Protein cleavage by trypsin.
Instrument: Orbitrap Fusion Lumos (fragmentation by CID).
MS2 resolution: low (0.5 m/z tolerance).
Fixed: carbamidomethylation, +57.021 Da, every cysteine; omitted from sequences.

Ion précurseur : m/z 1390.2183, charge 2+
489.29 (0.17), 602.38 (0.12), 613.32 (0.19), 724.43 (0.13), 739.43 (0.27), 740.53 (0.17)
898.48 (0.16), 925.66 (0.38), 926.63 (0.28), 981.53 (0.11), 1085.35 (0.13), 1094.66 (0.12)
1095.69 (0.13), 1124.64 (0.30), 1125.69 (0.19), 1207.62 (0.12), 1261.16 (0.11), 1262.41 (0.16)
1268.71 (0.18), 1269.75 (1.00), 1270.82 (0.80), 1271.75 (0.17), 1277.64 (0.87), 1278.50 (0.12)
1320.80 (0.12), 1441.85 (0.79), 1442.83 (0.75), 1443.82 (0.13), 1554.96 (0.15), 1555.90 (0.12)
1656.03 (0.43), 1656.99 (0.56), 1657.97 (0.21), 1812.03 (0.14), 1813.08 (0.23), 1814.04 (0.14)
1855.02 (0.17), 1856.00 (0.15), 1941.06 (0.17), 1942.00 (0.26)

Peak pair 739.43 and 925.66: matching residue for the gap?
The distance between the peaks is 186.23, which fits the residue mass of tryptophan (W), 186.08.

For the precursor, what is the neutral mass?
The calculation (m/z − 1.00728) × 2 returns 2778.422 Da.

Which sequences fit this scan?
IIPTADLDEGVTIGDGSSIWHLSQVR
ID confidence: 99%
Other candidates: -

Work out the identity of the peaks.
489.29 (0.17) y4, 602.38 (0.12) y5, 613.32 (0.19) n/a, 724.43 (0.13) b7, 739.43 (0.27) y6, 740.53 (0.17) y6 M+1
898.48 (0.16) n/a, 925.66 (0.38) y7, 926.63 (0.28) y7 M+1, 981.53 (0.11) n/a, 1085.35 (0.13) y20++, 1094.66 (0.12) n/a
1095.69 (0.13) n/a, 1124.64 (0.30) b11, 1125.69 (0.19) y9, 1207.62 (0.12) b12-H2O, 1261.16 (0.11) n/a, 1262.41 (0.16) n/a
1268.71 (0.18) n/a, 1269.75 (1.00) y11, 1270.82 (0.80) y11 M+1, 1271.75 (0.17) n/a, 1277.64 (0.87) n/a, 1278.50 (0.12) n/a
1320.80 (0.12) b13-H2O, 1441.85 (0.79) y13, 1442.83 (0.75) y13 M+1, 1443.82 (0.13) n/a, 1554.96 (0.15) y14, 1555.90 (0.12) y14 M+1
1656.03 (0.43) y15, 1656.99 (0.56) n/a, 1657.97 (0.21) n/a, 1812.03 (0.14) y17, 1813.08 (0.23) n/a, 1814.04 (0.14) n/a
1855.02 (0.17) b19, 1856.00 (0.15) b19 M+1, 1941.06 (0.17) y18, 1942.00 (0.26) n/a

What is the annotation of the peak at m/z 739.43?
The annotation at m/z 739.43 is y6, which stands for the last 6 residues (HLSQVR), charge 1+.

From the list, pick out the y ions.
y4, y5, y6, y7, y9, y11, y13, y14, y15, y17, y18 and y20.

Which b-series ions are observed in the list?
b7, b11 and b19.